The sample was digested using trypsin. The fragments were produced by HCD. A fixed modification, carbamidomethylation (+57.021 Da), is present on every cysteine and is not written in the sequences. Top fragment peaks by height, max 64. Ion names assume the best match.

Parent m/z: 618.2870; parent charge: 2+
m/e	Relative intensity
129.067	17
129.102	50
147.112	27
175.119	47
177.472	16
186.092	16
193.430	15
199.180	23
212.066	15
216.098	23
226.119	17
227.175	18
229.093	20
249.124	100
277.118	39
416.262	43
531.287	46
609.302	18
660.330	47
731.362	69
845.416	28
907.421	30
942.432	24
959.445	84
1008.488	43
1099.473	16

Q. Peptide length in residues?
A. Number of residues: 10.

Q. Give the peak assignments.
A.
| m/z | ion |
|---|---|
| 175.12 | y1 |
| 229.09 | int(NN) |
| 249.12 | a2 |
| 277.12 | b2 |
| 416.26 | y3 |
| 531.29 | y4 |
| 660.33 | y5 |
| 731.36 | y6 |
| 845.42 | y7 |
| 942.43 | y8-NH3 |
| 959.45 | y8 |

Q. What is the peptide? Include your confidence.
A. FENNAEDLQR
Estimated confidence: very high